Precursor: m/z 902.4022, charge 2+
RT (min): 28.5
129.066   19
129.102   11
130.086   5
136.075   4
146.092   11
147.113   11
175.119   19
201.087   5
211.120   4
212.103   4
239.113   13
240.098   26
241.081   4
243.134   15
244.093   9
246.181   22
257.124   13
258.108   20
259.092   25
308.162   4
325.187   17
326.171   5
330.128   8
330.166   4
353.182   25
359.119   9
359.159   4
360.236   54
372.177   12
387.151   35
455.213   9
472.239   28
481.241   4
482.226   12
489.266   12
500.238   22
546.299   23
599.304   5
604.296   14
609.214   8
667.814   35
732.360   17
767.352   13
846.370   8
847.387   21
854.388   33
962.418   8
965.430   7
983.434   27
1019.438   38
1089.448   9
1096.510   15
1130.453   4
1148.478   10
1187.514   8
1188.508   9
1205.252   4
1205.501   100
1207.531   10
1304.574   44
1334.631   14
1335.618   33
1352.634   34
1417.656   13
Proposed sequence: (ac)-ESAGLAVDEADEEAAER, low, 50% or (ac)-ESAGLVADEADEEAAER, low, 40%
Measured neutral mass: 1802.790 Da
Ions assigned for the leading candidate:
129.066   19 none
129.102   11 none
130.086   5 none
136.075   4 none
146.092   11 none
147.113   11 none
175.119   19 y1+
201.087   5 none
211.120   4 none
212.103   4 none
239.113   13 none
240.098   26 none
241.081   4 b2-H2O+
243.134   15 none
244.093   9 none
246.181   22 none
257.124   13 none
258.108   20 none
259.092   25 b2+
308.162   4 none
325.187   17 none
326.171   5 none
330.128   8 b3+
330.166   4 none
353.182   25 none
359.119   9 none
359.159   4 a4+
360.236   54 none
372.177   12 none
387.151   35 b4+
455.213   9 none
472.239   28 a5+
481.241   4 none
482.226   12 b5-H2O+
489.266   12 none
500.238   22 b5+
546.299   23 none
599.304   5 none
604.296   14 none
609.214   8 none
667.814   35 none
732.360   17 none
767.352   13 b8-H2O+
846.370   8 none
847.387   21 none
854.388   33 none
962.418   8 none
965.430   7 none
983.434   27 none
1019.438   38 y9+
1089.448   9 none
1096.510   15 none
1130.453   4 none
1148.478   10 none
1187.514   8 none
1188.508   9 none
1205.252   4 none
1205.501   100 none
1207.531   10 none
1304.574   44 y12+
1334.631   14 none
1335.618   33 none
1352.634   34 none
1417.656   13 y13+

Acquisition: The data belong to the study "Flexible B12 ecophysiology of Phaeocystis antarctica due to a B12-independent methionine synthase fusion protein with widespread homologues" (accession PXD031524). Sample organism: Phaeocystis antarctica. The study examines how the Antarctic haptophyte Phaeocystis antarctica responds to a matrix of iron and vitamin B12 conditions, testing whether it requires B12. Cultures were analysed by label-free shotgun proteomics with proteogenomics, which detected a B12-independent methionine synthase fusion protein (MetE-fusion). The proteins were cleaved with trypsin. Instrument of acquisition: Q Exactive.